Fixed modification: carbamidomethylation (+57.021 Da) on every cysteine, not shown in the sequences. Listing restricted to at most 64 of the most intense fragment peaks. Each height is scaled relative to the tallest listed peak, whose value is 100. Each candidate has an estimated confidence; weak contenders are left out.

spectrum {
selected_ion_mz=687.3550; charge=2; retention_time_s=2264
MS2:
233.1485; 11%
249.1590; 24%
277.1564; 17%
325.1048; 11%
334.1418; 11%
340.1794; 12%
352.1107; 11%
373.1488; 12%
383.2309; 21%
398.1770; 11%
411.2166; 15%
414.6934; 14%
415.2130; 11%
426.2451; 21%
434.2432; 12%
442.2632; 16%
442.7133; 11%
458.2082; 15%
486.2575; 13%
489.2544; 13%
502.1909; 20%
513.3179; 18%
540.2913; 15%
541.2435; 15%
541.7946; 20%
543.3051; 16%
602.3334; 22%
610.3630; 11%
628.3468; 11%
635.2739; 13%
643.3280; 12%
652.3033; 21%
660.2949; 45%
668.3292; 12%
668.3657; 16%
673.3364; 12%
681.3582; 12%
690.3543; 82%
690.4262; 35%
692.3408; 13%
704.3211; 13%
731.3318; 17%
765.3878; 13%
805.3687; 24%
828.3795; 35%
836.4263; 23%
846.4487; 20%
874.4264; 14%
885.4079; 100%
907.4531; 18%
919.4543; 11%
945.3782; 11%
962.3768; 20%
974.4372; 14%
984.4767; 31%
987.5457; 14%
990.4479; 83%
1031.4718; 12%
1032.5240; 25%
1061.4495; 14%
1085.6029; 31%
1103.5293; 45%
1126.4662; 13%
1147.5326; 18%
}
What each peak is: y7++ 414.6934; y6 731.3318; y7 828.3795; y8 885.4079; y9 984.4767; y10 1147.5326
Best hit: LLYVGPPNETDR (strong)
Mods: none
Elemental formula: C61H96N16O20
Calculated monoisotopic mass: 1372.6987 Da
Matched intensity: 16%
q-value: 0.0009
Measured neutral mass: 1372.695 Da

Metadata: The sample material stems from Arabidopsis thaliana. Sample conditions: extract: IgG bead affinity purification, in-gel tryptic digest. Proteolysis was carried out with trypsin. The measurements were made on maXis.